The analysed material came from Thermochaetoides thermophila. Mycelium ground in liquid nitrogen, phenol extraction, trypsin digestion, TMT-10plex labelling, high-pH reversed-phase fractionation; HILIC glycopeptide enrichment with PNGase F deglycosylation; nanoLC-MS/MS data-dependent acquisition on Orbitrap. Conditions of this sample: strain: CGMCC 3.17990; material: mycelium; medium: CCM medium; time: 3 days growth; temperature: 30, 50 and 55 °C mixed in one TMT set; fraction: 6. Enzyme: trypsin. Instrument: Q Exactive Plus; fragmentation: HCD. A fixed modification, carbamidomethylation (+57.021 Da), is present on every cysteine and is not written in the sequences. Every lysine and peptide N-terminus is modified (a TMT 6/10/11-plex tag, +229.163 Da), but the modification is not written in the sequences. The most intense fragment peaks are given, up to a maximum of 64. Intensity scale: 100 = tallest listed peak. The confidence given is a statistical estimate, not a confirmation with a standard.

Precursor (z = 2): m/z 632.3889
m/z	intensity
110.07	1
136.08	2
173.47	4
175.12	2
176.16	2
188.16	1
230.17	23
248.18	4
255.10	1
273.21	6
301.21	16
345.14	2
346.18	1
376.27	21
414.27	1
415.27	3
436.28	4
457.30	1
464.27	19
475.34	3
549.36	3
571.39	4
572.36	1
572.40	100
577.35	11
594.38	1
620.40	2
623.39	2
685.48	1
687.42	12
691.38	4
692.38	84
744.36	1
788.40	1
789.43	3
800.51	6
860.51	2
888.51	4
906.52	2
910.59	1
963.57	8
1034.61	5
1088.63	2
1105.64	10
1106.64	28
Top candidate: AYIDPVK (confidence 0.99)
PTMs: only the fixed ones; Precursor mass error: -0.6 ppm; Backbone bonds with an ion: 6 of 6; From protein: Putative heat shock protein (CTHT_0055270, G0SBY8); Position in protein: 384-390; Protein's organism: Chaetomium thermophilum; Precursor neutral mass: 1262.763 Da; Order taken from the database: none
Peak labels: 376.27 = y1 | 475.34 = y2 | 572.40 = y3 | 687.42 = y4 | 800.51 = y5 | 963.57 = y6 | 301.21 = b1 | 464.27 = b2 | 577.35 = b3 | 692.38 = b4 | 789.43 = b5 | 888.51 = b6 | 273.21 = a1 | 436.28 = a2 | 549.36 = a3 | 860.51 = a6 | 623.39 = parent-H2O++ | 136.08 = Imm-Y | 230.17 = intact tag